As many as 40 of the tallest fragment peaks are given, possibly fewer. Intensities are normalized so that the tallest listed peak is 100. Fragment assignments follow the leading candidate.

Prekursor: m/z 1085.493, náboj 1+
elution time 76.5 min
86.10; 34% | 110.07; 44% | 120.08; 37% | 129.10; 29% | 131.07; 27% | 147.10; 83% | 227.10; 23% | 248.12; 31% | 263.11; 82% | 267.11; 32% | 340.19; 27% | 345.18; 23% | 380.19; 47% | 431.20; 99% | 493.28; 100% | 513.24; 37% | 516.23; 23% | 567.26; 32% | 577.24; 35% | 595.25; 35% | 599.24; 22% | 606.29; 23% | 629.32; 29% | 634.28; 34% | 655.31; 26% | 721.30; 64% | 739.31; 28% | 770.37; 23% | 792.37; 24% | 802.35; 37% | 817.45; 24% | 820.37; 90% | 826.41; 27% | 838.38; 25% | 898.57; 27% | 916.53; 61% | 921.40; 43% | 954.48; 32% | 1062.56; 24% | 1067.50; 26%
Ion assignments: 263.11: y2 +PM[Oxidation] | 431.20: y4 +PA | 770.37: y7 +PEI | 655.31: b5 | 1067.50: parent-H2O | 86.10: imm L/I
Possible peptides:
  WEPEIPAPM[Oxidation], 0.90
Modified residues: oxidation on M9
Molecular formula: C50H72N10O15S
Calculated mass: 1084.4899 Da
Share of listed intensity explained: 19%
Bonds covered: 3 of 8
Neutral mass: 1084.486 Da

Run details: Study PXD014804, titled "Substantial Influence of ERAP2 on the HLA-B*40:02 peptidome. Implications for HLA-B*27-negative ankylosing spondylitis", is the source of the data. Organism(s): Homo sapiens. Recorded for this sample: strain: HMy2.C1R transfected with HLA-B*40:02; material: B lymphoblastoid cells; extract: HLA class I-bound peptides (W6/32 immunoaffinity, acid elution). Prep note: protease digestion skipped. The peptide ions were fragmented by HCD; the mass spectrometer was Q Exactive.